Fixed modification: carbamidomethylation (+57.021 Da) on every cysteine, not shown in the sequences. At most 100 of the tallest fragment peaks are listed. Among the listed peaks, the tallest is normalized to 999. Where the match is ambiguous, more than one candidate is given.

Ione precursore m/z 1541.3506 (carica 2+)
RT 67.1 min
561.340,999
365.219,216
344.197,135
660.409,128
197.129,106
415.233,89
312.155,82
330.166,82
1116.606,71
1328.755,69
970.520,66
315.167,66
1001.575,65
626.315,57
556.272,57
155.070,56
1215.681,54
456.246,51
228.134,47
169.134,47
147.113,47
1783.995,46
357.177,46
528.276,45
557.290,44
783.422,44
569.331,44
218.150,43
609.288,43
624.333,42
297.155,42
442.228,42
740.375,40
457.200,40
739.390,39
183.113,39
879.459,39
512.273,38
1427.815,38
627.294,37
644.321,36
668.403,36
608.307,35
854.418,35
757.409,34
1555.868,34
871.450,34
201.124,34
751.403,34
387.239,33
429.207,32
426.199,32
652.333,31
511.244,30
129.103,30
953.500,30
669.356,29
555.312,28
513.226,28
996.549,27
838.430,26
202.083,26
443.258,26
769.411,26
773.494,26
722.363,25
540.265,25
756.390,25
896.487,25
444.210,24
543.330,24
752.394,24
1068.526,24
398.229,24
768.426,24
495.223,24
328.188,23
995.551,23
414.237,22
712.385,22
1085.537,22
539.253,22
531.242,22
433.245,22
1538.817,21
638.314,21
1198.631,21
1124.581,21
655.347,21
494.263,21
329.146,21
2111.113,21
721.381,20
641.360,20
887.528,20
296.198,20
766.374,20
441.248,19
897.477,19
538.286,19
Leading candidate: LSEINSLNVDLVDIQVLVDNNLVPVFAK with an M+1 precursor
Estimated probability: 0.90
Molecular formula: C139H230N34O44; Bonds covered: 23 of 27; Measured neutral mass: 3080.687 Da (M+1 peak)
Identified fragments: y1-H2O at 129.10; y1 at 147.11; int(VP-CO) at 169.13; b2-H2O at 183.11; int(VP) at 197.13; b2 at 201.12; int(NS) at 202.08; y2 at 218.15; int(IN) at 228.13; int(VPV) at 296.20; int(INS-H2O) at 297.16; b3-H2O at 312.16; int(INS) at 315.17; int(VDL) at 328.19; int(NVD) at 329.15; b3 at 330.17; int(PVF) at 344.20; int(EIN) at 357.18; y3 at 365.22; int(SLNV) at 414.24; int(PVFA) at 415.23; int(NSLN) at 429.21; int(NNLV) at 441.25; int(LNVD) at 442.23; int(SEIN) at 444.21; int(VDIQ) at 456.25; int(DNNL) at 457.20; b5-NH3 at 540.27; b5 at 557.29; y5 at 561.34; b6-H2O at 626.32; b6-NH3 at 627.29; b6 at 644.32; y6 at 660.41; b7-H2O at 739.39; b7-NH3 at 740.38; b7 at 757.41; y7 at 773.49; b8-NH3 at 854.42; b8 at 871.45; y8 at 887.53; b9-NH3 at 953.50; b9 at 970.52; y9 at 1001.58; b10-NH3 at 1068.53; b10 at 1085.54; y10 at 1116.61; b11 at 1198.63; y11 at 1215.68; y12 at 1328.76; y13 at 1427.82; y14 at 1555.87; y16 at 1784.00

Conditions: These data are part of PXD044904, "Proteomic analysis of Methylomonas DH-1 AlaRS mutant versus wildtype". Organism: Methylomonas sp. Recorded for this sample: strain: DH-1; material: cells; medium: nitrate mineral salts medium with 20% methane. Proteins were subjected to digestion with trypsin. Acquired on Q Exactive Plus with HCD.